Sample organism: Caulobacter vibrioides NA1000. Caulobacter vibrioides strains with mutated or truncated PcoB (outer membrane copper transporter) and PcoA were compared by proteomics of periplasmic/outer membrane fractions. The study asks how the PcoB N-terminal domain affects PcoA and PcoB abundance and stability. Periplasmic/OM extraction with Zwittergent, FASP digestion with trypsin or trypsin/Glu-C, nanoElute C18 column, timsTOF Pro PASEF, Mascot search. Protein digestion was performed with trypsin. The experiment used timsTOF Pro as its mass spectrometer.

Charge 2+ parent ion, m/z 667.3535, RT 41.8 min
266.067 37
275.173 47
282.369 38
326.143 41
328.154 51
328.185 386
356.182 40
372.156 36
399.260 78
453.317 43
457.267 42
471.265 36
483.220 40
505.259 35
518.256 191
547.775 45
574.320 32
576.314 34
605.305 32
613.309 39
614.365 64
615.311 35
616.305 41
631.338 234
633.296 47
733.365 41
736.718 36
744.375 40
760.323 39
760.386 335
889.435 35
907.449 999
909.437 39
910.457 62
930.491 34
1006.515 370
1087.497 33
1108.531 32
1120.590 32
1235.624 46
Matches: {"VDLVFEINEGAK": 0.99}
Modified residues: none | Calculated mass: 1332.6925 Da | Precursor mass error: -0.1 ppm | Explained intensity: 68% | Cleavages seen: 7 of 11 | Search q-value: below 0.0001 | Protein match: Outer membrane protein assembly factor BamA (bamA, A0A0H3C9L0) | Observed mass: 1332.692 Da
Fragment matches: {"275.173": "y(3)", "518.256": "y(5)", "631.338": "y(6)", "760.386": "y(7)", "907.449": "y(8)", "1006.515": "y(9)", "328.185": "b(3)", "574.320": "b(5)", "930.491": "b(8)", "889.435": "y(8)-H2O"}